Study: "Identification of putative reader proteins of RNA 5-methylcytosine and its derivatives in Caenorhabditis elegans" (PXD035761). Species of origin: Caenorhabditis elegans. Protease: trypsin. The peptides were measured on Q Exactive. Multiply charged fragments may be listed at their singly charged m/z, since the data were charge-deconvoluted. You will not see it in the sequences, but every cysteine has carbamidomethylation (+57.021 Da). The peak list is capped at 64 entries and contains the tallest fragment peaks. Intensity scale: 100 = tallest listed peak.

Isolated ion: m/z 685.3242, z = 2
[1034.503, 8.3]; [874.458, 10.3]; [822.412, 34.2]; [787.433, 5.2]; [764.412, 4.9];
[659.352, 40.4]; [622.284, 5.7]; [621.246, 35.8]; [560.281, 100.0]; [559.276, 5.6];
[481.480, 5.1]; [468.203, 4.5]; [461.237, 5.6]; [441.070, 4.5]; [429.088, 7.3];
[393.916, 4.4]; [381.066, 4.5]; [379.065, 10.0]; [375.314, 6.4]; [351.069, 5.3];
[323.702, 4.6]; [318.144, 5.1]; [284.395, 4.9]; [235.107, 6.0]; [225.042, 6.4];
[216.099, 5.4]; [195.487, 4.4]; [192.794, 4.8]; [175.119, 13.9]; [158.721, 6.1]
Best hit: FSTCSQVVENAK, probable
Mods: only the fixed ones; Elemental formula: C57H92N16O21S; Calculated mass: 1368.6344 Da; Intensity explained: 12%; Bond coverage: 5 of 11; Measured neutral mass: 1368.634 Da; Order not fixed by the main ion series: F1-S2, Q6-V8, E9-K12
What each peak is: y(8)+ 874.458 | y(9)+ 1034.503 | b(2)+ 235.107 | y(10)-H2O++ 559.276 | y(4)+ 461.237 | y(7)+ 787.433 | b(3)-H2O+ 318.144